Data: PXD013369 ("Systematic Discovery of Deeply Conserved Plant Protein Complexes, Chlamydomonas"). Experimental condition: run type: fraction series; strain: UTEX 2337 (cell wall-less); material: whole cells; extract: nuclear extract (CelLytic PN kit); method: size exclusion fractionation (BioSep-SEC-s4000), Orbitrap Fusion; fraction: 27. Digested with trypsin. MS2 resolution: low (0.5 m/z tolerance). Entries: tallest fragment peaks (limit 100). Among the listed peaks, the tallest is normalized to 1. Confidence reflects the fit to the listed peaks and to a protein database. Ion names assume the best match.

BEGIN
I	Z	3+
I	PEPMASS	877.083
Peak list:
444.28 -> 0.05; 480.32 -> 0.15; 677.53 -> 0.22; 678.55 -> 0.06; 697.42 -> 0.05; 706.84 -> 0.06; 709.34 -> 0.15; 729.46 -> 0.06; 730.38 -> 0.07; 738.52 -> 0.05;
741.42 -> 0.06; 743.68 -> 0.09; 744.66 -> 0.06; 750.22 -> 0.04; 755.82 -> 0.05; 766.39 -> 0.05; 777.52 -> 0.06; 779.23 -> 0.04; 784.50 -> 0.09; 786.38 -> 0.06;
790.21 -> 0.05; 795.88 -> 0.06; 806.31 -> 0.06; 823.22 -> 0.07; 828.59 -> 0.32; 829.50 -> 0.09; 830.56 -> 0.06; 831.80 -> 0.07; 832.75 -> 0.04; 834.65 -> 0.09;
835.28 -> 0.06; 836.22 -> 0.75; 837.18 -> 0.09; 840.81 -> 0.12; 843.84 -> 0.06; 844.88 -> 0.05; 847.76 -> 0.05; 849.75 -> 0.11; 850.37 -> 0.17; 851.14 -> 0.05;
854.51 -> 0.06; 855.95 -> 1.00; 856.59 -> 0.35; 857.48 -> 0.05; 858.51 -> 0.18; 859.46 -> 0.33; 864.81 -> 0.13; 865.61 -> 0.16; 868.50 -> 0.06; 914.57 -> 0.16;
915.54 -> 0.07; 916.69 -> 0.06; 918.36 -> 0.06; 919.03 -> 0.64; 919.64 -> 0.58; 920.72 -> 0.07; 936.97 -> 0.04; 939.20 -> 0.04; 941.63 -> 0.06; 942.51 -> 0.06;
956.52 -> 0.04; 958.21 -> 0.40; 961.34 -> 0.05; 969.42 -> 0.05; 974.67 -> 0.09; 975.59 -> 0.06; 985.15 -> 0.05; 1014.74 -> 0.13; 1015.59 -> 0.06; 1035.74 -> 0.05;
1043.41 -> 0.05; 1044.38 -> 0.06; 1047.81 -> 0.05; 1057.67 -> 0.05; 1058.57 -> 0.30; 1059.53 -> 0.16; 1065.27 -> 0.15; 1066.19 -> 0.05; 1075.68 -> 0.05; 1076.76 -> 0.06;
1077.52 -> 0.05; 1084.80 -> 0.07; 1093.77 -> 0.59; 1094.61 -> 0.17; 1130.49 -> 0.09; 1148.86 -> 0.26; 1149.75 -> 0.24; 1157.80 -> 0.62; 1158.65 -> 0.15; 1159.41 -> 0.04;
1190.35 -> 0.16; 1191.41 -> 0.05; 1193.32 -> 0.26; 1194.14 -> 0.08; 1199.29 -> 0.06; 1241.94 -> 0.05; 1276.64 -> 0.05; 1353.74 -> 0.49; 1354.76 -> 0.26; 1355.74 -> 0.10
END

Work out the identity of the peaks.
{"444.28": "b4", "480.32": "y4", "677.53": "y11^2", "697.42": "b7-H2O", "709.34": "y6", "741.42": "y12^2", "784.50": "b8-H2O", "828.59": "y14^2", "854.51": "y7-H2O", "859.46": "b9", "914.57": "y16^2", "956.52": "b10-H2O", "958.21": "y17^2", "1014.74": "y18^2", "1058.57": "y8", "1059.53": "y8 M+1", "1065.27": "y19^2", "1075.68": "b20^2", "1093.77": "y20^2", "1148.86": "y21-H2O^2", "1157.80": "y21^2", "1193.32": "y22^2", "1276.64": "b13", "1353.74": "y11", "1354.76": "y11 M+1"}

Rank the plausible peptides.
1. M[Oxidation]PAQGTLSGDSSKPVVWYNDASFR | near certain

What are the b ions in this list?
b4, b9, b13 and b20.

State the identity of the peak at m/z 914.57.
The identity of the m/z 914.57 peak is y16^2: the last 16 residues (GDSSKPVVWYNDASFR), charge 2+.

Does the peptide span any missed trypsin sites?
No.

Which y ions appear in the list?
y4, y6, y8, y11, y12, y14, y16, y17, y18, y19, y20, y21 and y22.